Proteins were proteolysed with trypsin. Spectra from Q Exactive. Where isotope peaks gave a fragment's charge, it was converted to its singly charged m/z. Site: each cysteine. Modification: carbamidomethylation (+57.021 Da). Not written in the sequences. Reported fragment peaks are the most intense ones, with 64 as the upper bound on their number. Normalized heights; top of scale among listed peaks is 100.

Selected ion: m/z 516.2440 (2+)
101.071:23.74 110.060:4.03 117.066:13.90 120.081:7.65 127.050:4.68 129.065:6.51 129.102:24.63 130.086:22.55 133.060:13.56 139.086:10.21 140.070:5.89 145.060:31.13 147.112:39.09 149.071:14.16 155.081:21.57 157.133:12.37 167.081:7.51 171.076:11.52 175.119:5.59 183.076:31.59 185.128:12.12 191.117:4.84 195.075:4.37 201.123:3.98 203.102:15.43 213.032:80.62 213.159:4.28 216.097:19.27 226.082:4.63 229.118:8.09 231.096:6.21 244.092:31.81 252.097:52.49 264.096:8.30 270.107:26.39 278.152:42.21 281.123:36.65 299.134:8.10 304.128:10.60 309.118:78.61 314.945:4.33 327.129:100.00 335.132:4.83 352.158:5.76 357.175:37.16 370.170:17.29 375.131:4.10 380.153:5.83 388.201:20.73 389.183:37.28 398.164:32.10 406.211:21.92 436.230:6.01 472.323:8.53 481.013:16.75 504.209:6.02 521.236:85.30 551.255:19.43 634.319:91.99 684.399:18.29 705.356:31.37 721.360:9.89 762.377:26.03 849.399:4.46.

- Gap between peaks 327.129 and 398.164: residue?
  The residue matching the gap of 71.035 is alanine (A), residue mass 71.037.

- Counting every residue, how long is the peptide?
  10 residues long.

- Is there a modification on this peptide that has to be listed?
  Yes, as follows: cyclisation to pyroglutamate on the N-terminus.

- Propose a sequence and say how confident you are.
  {"(pyro)-QASGALDQMK": "99%"}

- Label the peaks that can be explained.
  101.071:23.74 [Imm-Q] 110.060:4.03 [unknown] 117.066:13.90 [int SG-CO] 120.081:7.65 [unknown] 127.050:4.68 [int SG-H2O] 129.065:6.51 [int GA] 129.102:24.63 [y1-H2O] 130.086:22.55 [y1-NH3] 133.060:13.56 [unknown] 139.086:10.21 [unknown] 140.070:5.89 [unknown] 145.060:31.13 [int SG] 147.112:39.09 [y1] 149.071:14.16 [unknown] 155.081:21.57 [a2] 157.133:12.37 [int AL-CO] 167.081:7.51 [unknown] 171.076:11.52 [unknown] 175.119:5.59 [unknown] 183.076:31.59 [b2] 185.128:12.12 [int AL] 191.117:4.84 [unknown] 195.075:4.37 [unknown] 201.123:3.98 [int LD-CO] 203.102:15.43 [unknown] 213.032:80.62 [unknown] 213.159:4.28 [unknown] 216.097:19.27 [int ASG] 226.082:4.63 [unknown] 229.118:8.09 [int LD] 231.096:6.21 [unknown] 244.092:31.81 [int DQ] 252.097:52.49 [b3-H2O] 264.096:8.30 [unknown] 270.107:26.39 [b3] 278.152:42.21 [y2] 281.123:36.65 [unknown] 299.134:8.10 [a4] 304.128:10.60 [unknown] 309.118:78.61 [b4-H2O] 314.945:4.33 [unknown] 327.129:100.00 [b4] 335.132:4.83 [unknown] 352.158:5.76 [unknown] 357.175:37.16 [int LDQ] 370.170:17.29 [a5] 375.131:4.10 [int DQM] 380.153:5.83 [b5-H2O] 388.201:20.73 [y3-H2O] 389.183:37.28 [y3-NH3] 398.164:32.10 [b5] 406.211:21.92 [y3] 436.230:6.01 [unknown] 472.323:8.53 [unknown] 481.013:16.75 [unknown] 504.209:6.02 [y4-NH3] 521.236:85.30 [y4] 551.255:19.43 [unknown] 634.319:91.99 [y5] 684.399:18.29 [unknown] 705.356:31.37 [y6] 721.360:9.89 [unknown] 762.377:26.03 [y7] 849.399:4.46 [unknown].

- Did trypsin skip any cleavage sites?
  There are none.

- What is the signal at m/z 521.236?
  m/z: 521.236 | Ion: y4 | Description: the last 4 residues (DQMK), charge 1+

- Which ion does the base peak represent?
  The peak at m/z 327.129 is the ion b4, which here means the first 4 residues (QASG), charge 1+.

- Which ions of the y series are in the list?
  y1, y2, y3, y4, y5, y6 and y7.